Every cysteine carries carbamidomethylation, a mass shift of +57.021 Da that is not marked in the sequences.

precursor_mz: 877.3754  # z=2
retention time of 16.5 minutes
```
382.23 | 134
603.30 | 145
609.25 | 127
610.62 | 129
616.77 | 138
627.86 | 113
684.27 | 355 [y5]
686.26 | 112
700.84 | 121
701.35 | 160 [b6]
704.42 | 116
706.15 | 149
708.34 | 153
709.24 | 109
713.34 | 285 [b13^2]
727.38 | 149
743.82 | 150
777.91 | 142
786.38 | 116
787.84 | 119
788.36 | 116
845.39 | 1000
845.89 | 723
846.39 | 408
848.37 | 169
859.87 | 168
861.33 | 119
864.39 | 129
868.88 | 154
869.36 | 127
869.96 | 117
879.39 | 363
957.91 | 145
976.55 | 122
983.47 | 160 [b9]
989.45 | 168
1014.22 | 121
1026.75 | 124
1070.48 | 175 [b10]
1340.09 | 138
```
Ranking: {"(ac)-MNREGAPGKSPEEM(ox)Y": "90%"}
Mods: acetylation on the N-terminus and oxidation on M14
Elemental formula: C72H112N20O27S2
Calculated monoisotopic mass: 1752.7447 Da
Error: -4.8 ppm
Explained intensity: 15%
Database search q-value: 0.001
Stretches of unproven order: M1-A6, P7-K9, P11-E13, M14-Y15

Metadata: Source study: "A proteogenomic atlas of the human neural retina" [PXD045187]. Origin (species): Homo sapiens. Conditions of this sample: material: neural retina; clinical group: healthy (no visual impairment). Protease: chymotrypsin. Acquired on timsTOF Pro 2. MS2 resolution: low (0.5 m/z tolerance).